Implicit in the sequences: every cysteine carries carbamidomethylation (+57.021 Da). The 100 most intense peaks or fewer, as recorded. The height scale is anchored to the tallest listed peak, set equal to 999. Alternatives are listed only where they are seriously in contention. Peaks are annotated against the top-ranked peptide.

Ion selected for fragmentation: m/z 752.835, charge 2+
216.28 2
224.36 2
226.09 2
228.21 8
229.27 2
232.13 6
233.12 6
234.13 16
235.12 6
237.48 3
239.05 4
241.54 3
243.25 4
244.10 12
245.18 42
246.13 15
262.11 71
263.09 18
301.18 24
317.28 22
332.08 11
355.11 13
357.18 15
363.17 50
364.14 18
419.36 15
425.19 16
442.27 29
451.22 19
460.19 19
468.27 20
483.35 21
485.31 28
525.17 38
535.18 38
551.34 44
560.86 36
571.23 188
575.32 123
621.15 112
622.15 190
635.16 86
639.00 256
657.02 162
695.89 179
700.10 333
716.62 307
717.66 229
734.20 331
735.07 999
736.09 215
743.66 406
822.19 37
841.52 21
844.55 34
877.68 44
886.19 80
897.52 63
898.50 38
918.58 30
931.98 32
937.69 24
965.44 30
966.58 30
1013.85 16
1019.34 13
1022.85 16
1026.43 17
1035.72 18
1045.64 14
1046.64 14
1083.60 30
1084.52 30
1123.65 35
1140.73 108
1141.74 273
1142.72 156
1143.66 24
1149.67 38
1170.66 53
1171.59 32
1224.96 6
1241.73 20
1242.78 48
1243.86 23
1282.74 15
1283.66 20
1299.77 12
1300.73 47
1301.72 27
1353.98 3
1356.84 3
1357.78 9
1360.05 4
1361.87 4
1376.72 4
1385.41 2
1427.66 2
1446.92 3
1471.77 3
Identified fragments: y9 = 897.52, y11 +GE = 1083.60, y12 +S = 1170.66, y13^2+ +V = 635.16, b10 = 965.44, b13 +ATY = 1300.73, precursor-18^2+ = 743.66, y9 M+1 = 898.50, y12 M+1 = 1171.59, b13 M+1 = 1301.72
Peptide: FSVSGEGEGDATYGK picked at isotope +1
Probability: 85%
Modifications: none
Chemical formula: C64H94N16O26
Intensity explained: 13%
Precursor neutral mass: 1503.655 Da (M+1 peak)
Residues the ladder does not order: F1-S2, G5-E6, G7-D10, A11-Y13, G14-K15

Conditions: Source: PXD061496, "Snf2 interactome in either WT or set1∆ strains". The biological source of the sample is Saccharomyces cerevisiae. Snf2-GFP nanobody pull-downs; proteins stacked in NuPAGE gel, in-gel trypsin digestion. Sample details: material: Snf2-GFP affinity purification; extract: GFP nanobody pull-down, in-gel trypsin digest. The protease used was trypsin. Instrument of acquisition: Orbitrap Fusion. Expect fragment mass errors of up to 0.5 m/z.